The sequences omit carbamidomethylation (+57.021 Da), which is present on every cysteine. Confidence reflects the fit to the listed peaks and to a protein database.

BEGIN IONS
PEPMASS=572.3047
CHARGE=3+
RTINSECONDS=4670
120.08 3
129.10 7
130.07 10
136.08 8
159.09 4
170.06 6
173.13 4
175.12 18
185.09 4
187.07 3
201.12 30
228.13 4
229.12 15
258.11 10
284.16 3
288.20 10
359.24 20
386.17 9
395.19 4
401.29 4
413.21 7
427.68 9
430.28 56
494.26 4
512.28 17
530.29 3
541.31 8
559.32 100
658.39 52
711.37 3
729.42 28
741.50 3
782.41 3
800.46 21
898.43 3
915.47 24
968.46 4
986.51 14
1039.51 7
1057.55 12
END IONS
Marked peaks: 175.12 y1; 288.20 y2; 359.24 y3; 430.28 y4; 559.32 y5; 658.39 y6; 729.42 y7; 800.46 y8; 915.47 y9; 986.51 y10; 1057.55 y11; 229.12 b2; 530.29 b5; 541.31 y5-H2O; 413.21 b4-H2O; 512.28 b5-H2O; 711.37 b7-H2O; 782.41 b8-H2O; 898.43 b9-NH3; 968.46 b10-H2O; 1039.51 b11-H2O; 201.12 a2; 187.07 int(AD); 228.13 int(VQ); 258.11 int(AAD); 386.17 int(QAAD)
What it could be:
  N(deam)LTTVQAADAAVEAAIR - 0.99
Modified residues: deamidation on N1
Chemical formula: C72H123N21O27
Theoretical neutral mass: 1713.8897 Da
Error: +1.5 ppm
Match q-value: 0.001
Order taken from the database: N1-L2, T3-V5

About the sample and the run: Proteins were proteolysed with trypsin. Measured on Q Exactive (HCD).